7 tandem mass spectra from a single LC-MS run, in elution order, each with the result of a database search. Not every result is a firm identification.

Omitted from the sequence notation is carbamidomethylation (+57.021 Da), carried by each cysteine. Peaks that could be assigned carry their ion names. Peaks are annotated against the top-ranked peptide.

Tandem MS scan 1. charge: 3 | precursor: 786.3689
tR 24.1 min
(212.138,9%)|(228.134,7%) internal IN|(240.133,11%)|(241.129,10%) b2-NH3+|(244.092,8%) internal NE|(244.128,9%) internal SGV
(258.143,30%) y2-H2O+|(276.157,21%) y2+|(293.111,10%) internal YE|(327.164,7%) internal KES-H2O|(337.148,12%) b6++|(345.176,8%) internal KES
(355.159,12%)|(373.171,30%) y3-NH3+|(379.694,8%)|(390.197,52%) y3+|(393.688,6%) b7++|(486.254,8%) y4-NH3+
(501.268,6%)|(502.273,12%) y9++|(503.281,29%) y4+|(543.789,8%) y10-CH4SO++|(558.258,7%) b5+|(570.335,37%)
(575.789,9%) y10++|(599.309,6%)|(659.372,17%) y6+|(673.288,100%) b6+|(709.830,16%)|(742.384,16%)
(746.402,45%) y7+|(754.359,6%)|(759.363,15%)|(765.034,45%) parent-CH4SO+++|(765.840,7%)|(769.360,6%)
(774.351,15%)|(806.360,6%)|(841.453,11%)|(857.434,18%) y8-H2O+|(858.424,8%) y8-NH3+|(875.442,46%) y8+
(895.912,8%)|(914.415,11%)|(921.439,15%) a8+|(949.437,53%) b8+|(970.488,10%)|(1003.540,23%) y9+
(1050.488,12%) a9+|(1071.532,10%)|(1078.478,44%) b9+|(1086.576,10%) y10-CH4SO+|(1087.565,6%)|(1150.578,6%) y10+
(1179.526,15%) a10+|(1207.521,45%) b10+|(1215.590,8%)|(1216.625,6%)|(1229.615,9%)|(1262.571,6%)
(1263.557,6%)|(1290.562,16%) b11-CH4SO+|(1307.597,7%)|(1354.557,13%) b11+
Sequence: TREGNDLYEEM(ox)KESGVINEK
Estimated probability: 99%
Measured neutral mass: 2356.085 Da

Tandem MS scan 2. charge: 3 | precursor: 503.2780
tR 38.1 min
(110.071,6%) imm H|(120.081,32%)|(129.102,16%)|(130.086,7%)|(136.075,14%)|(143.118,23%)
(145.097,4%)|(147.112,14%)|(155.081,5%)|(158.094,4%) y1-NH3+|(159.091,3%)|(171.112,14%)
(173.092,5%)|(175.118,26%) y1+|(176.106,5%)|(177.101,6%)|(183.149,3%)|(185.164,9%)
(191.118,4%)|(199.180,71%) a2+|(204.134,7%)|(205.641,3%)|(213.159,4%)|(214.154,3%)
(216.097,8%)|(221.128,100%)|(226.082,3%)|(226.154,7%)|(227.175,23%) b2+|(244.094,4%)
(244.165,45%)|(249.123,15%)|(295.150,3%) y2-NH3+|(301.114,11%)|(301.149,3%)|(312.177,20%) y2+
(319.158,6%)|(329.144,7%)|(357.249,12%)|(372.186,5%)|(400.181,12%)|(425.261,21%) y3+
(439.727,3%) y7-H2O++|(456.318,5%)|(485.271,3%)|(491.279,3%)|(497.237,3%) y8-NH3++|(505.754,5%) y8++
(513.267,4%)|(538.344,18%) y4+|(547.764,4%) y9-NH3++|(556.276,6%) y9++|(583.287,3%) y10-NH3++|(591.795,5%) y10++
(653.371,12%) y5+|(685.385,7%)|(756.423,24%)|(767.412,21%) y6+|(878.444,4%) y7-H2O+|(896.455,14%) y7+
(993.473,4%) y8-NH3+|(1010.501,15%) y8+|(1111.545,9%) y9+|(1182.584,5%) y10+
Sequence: LIVATNENDILHR
Estimated probability: 99%
Measured neutral mass: 1506.812 Da

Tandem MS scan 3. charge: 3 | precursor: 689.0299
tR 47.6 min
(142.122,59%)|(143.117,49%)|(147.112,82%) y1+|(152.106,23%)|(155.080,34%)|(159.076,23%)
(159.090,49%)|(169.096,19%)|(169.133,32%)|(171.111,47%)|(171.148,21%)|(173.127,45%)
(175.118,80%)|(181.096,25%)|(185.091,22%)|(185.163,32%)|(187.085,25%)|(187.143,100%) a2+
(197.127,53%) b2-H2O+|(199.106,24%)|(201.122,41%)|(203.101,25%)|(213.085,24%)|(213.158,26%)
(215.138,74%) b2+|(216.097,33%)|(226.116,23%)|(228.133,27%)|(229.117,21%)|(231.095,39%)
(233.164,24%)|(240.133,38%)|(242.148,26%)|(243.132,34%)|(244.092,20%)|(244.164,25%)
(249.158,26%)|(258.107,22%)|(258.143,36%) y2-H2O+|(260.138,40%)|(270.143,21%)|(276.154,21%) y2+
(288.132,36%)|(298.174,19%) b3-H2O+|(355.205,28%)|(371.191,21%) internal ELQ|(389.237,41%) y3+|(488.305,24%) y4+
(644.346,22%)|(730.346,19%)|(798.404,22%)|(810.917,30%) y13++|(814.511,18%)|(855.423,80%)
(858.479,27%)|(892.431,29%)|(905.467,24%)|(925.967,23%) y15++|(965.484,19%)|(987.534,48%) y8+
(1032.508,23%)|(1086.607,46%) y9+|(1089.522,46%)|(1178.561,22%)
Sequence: LTTEYNEKVELQEVLEK
Estimated probability: 99%
Measured neutral mass: 2064.068 Da

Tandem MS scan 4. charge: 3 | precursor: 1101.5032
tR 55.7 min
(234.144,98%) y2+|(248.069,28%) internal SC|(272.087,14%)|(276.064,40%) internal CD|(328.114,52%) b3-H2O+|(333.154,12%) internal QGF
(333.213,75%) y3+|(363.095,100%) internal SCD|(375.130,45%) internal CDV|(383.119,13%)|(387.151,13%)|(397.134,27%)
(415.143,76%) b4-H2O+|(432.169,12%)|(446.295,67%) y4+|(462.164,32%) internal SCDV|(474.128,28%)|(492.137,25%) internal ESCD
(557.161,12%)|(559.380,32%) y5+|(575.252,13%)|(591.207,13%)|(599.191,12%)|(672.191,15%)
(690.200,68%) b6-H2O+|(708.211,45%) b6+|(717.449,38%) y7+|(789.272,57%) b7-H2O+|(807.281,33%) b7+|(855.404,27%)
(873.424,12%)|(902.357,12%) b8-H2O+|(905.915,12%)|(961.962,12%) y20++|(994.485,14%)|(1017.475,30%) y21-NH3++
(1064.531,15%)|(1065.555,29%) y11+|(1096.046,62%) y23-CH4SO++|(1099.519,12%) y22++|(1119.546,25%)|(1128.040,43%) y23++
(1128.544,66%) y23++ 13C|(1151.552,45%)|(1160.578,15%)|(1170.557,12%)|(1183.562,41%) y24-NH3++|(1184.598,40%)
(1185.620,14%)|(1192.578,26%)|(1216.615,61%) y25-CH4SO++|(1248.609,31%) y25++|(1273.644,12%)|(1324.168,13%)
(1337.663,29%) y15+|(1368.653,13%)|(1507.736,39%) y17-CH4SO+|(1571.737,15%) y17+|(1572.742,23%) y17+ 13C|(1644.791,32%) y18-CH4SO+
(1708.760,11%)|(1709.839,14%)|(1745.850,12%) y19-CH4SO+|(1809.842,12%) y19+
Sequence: ESESCDVLQGFQLTHSM(ox)GGGTGSGM(ox)GTLLVSK
Estimated probability: 90%
Measured neutral mass: 3301.488 Da

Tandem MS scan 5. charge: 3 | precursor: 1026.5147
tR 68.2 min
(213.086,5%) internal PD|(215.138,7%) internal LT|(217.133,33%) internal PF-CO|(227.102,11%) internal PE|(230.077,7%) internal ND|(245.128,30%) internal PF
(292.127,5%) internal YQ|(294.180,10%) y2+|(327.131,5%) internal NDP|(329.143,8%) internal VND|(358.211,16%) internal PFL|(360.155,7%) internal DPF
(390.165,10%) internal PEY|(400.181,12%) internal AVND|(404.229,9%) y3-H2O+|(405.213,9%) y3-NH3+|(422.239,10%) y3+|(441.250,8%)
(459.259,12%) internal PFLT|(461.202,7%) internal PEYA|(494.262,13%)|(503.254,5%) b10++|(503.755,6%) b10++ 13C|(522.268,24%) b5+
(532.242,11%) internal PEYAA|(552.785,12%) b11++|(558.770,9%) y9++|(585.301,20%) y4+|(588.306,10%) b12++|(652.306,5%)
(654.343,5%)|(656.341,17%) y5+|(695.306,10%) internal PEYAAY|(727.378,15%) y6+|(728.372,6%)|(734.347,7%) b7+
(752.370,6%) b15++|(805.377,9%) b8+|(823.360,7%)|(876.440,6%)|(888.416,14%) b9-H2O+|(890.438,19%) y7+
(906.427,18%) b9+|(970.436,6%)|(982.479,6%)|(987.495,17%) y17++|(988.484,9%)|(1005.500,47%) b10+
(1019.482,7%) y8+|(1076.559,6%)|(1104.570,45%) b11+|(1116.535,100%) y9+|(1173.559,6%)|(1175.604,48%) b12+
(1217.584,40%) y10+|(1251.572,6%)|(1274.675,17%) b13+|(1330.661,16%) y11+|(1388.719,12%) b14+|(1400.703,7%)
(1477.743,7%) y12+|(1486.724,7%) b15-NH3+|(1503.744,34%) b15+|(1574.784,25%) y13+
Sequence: AALEHPDATVVAVNDPFLTPEYAAYQFK
Estimated probability: 99%
Measured neutral mass: 3076.522 Da

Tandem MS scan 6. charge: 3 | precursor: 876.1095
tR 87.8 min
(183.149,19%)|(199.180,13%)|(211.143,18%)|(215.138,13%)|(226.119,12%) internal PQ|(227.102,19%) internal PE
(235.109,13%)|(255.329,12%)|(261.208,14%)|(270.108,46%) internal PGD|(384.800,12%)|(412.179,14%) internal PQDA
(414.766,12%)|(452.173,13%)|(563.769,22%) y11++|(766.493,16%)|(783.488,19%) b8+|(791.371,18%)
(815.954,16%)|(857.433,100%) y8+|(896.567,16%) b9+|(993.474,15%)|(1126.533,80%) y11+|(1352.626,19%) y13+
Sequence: TALLSLLALMCSPEPGDPQDAEVAK
Estimated probability: 60%
Could also be: something unlisted - 40%
Measured neutral mass: 2625.307 Da

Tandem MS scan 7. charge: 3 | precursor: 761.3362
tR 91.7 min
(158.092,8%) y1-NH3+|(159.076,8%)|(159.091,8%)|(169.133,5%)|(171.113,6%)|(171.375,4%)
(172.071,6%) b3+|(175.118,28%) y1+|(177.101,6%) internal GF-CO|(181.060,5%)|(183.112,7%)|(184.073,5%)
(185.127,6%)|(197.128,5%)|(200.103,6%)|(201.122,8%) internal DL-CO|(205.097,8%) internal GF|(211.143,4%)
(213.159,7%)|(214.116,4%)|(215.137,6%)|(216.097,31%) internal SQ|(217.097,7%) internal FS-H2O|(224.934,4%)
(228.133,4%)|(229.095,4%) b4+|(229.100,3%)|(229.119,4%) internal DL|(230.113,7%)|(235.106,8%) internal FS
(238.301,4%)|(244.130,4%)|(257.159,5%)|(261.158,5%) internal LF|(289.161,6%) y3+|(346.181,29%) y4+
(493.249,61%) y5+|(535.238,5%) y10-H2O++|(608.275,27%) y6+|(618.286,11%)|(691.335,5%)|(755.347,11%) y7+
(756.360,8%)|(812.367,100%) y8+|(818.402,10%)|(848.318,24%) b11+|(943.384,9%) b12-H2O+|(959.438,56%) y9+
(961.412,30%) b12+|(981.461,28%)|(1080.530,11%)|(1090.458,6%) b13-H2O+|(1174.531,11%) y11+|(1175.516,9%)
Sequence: GGGGGGGGFEDLFSQFGFDFGGGR
Estimated probability: 99%
Measured neutral mass: 2280.987 Da

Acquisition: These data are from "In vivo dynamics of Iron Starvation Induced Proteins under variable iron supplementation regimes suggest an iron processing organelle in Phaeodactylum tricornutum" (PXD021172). In terms of species, the sample is from Phaeodactylum tricornutum. Sample details: material: cells. Peptides were produced with trypsin as the protease. Run on Q Exactive Plus.